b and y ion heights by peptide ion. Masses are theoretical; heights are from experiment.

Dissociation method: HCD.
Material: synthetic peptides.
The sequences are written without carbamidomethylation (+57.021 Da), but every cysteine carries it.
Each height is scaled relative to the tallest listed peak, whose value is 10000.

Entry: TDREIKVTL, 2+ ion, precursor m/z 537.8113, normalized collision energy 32
* picco 132.102: 1132 y1
* picco 217.082: 307 b2
* picco 233.150: 6265 y2
* picco 332.218: 134 y3
* picco 372.206: 1226 b6++
* picco 373.183: 489 b3
* picco 421.740: 5430 b7++
* picco 429.774: 757 y7++
* picco 460.313: 483 y4
* picco 472.264: 2837 b8++
* picco 502.226: 1158 b4
* picco 615.310: 4426 b5
* picco 743.405: 10000 b6
* picco 842.473: 4695 b7

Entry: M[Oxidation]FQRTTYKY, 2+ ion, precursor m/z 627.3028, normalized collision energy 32
* picco 182.081: 1097 y1
* picco 310.176: 4285 y2
* picco 536.766: 597 b8++
* picco 680.318: 695 b5
* picco 781.366: 4246 b6
* picco 831.436: 614 y6
* picco 944.429: 10000 b7
* picco 959.495: 775 y7

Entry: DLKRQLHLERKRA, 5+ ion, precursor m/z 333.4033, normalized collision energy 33
* picco 246.156: 680 y2
* picco 257.161: 514 b4++
* picco 265.680: 1592 y4++
* picco 303.851: 2002 y7+++
* picco 330.201: 3220 y5++
* picco 341.545: 562 y8+++
* picco 374.251: 1281 y3
* picco 386.743: 10000 y6++
* picco 430.586: 1052 b10+++
* picco 436.265: 2529 y10+++
* picco 455.272: 7222 y7++
* picco 473.284: 3528 b11+++
* picco 478.964: 4834 y11+++
* picco 511.815: 597 y8++
* picco 575.844: 851 y9++

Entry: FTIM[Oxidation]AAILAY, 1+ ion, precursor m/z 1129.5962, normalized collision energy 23
* picco 509.243: 764 b4
* picco 580.280: 776 b5
* picco 651.317: 5312 b6
* picco 764.401: 9604 b7
* picco 877.485: 6885 b8
* picco 948.522: 10000 b9

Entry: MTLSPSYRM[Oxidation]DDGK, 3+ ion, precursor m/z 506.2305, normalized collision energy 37
* picco 147.113: 2286 y1
* picco 204.134: 10000 y2
* picco 233.095: 2678 b2
* picco 319.161: 3401 y3
* picco 434.188: 168 y4
* picco 450.698: 144 y7++
* picco 494.214: 482 y8++
* picco 542.740: 6211 y9++
* picco 586.256: 3372 y10++
* picco 642.798: 845 y11++
* picco 693.322: 506 y12++
* picco 900.388: 255 y7
* picco 987.420: 1389 y8
* picco 1084.473: 2117 y9
* picco 1171.505: 1081 y10

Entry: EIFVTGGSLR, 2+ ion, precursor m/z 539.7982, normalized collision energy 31
* picco 175.119: 1016 y1
* picco 243.134: 2402 b2
* picco 288.203: 136 y2
* picco 295.666: 123 y6++
* picco 375.235: 121 y3
* picco 390.202: 1091 b3
* picco 418.735: 60 y8++
* picco 432.257: 573 y4
* picco 489.271: 3794 b4
* picco 489.278: 3794 y5
* picco 590.318: 10000 b5
* picco 590.326: 10000 y6
* picco 689.394: 3457 y7
* picco 836.462: 5728 y8
* picco 949.547: 62 y9

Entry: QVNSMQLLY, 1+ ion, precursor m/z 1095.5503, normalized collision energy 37
* picco 182.081: 1278 y1
* picco 228.134: 10000 b2
* picco 295.165: 1193 y2
* picco 342.177: 6499 b3
* picco 429.209: 6138 b4
* picco 560.250: 2925 b5
* picco 688.308: 1152 b6

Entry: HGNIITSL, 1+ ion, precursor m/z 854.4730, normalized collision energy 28
* picco 195.088: 1479 b2
* picco 309.131: 3945 b3
* picco 422.215: 8452 b4
* picco 535.299: 10000 b5
* picco 636.346: 2688 b6
* picco 723.378: 2155 b7

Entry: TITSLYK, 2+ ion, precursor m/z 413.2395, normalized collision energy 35
* picco 147.113: 3901 y1
* picco 215.139: 2673 b2
* picco 310.176: 6899 y2
* picco 423.260: 1962 y3
* picco 510.292: 2104 y4
* picco 611.340: 10000 y5
* picco 679.366: 411 b6
* picco 724.424: 643 y6

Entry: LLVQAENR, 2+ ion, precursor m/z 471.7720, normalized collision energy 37
* picco 175.119: 1735 y1
* picco 227.175: 5103 b2
* picco 289.162: 3271 y2
* picco 326.244: 92 b3
* picco 418.204: 895 y3
* picco 489.242: 5352 y4
* picco 617.300: 7002 y5
* picco 716.369: 10000 y6
* picco 829.453: 1864 y7

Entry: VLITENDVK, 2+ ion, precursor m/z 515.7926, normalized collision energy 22
* picco 147.113: 178 y1
* picco 213.160: 6528 b2
* picco 246.181: 474 y2
* picco 326.244: 956 b3
* picco 353.174: 30 y6++
* picco 361.208: 31 y3
* picco 409.716: 1830 y7++
* picco 427.292: 212 b4
* picco 466.258: 466 y8++
* picco 475.251: 262 y4
* picco 556.334: 50 b5
* picco 604.294: 754 y5
* picco 705.341: 4812 y6
* picco 785.404: 202 b7
* picco 818.425: 10000 y7
* picco 931.509: 922 y8

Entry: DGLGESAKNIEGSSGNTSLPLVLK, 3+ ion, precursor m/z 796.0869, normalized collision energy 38
* picco 147.113: 2367 y1
* picco 173.056: 1203 b2
* picco 260.197: 3960 y2
* picco 285.205: 211 y5++
* picco 286.140: 1672 b3
* picco 343.161: 932 b4
* picco 359.265: 2308 y3
* picco 472.204: 313 b5
* picco 472.349: 443 y4
* picco 493.251: 295 b10++
* picco 559.236: 433 b6
* picco 569.402: 10000 y5
* picco 630.273: 776 b7
* picco 682.486: 1438 y6
* picco 758.368: 777 b8
* picco 769.518: 2268 y7
* picco 870.566: 1207 y8
* picco 872.411: 2812 b9
* picco 984.609: 400 y9
* picco 1041.630: 856 y10
* picco 1128.662: 438 y11
* picco 1272.716: 549 y13